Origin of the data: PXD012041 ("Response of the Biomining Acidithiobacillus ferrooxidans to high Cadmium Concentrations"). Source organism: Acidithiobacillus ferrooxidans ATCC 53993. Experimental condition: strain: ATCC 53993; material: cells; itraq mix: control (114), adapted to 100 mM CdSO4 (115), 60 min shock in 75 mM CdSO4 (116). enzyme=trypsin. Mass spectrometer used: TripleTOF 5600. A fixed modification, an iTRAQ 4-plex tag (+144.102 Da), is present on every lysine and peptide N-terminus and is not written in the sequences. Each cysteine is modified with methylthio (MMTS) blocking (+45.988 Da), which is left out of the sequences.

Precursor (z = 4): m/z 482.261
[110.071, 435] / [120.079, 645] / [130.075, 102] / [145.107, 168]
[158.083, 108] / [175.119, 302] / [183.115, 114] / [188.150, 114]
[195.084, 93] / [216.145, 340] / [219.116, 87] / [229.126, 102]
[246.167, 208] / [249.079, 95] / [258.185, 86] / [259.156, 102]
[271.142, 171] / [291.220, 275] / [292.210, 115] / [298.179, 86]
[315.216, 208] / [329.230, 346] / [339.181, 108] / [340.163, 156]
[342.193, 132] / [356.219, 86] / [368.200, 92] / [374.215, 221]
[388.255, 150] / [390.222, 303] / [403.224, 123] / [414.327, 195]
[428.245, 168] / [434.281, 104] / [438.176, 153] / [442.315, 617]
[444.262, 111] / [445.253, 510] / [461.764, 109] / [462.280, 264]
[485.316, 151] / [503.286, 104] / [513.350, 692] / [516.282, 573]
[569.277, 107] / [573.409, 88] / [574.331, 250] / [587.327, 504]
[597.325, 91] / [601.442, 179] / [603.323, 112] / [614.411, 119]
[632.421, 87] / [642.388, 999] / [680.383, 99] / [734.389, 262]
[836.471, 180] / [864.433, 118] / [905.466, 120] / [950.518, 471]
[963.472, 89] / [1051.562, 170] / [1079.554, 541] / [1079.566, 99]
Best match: ALLAEHGNEIFAAAQAR, 0.99
Modifications: only the fixed ones | Elemental formula: C82[13C]3H136N25[15N]O25 | Matched intensity: 55% | Cleavages seen: 14 of 16 | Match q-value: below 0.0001 | Source protein: Homoserine dehydrogenase (DN052_05875, A0A2W1KJ88) | Position in protein: 109-125 | Species: Acidithiobacillus ferrooxidans | Stretches of unproven order: H6-G7, Q15-A16
Annotated peaks: b5 = 642.388; b4 = 513.350; Imm-F = 120.079; b3 = 442.315; y5 = 516.282; y4 = 445.253; y6 = 587.327; b8 = 950.518; Imm-H = 110.071; b2 = 329.230; b1 = 216.145; y1 = 175.119; y7 = 734.389; y3 = 374.215; a3 = 414.327; b7 = 836.471; a9 = 1051.562; a1 = 188.150; y2-NH3 = 229.126; b9 = 1079.566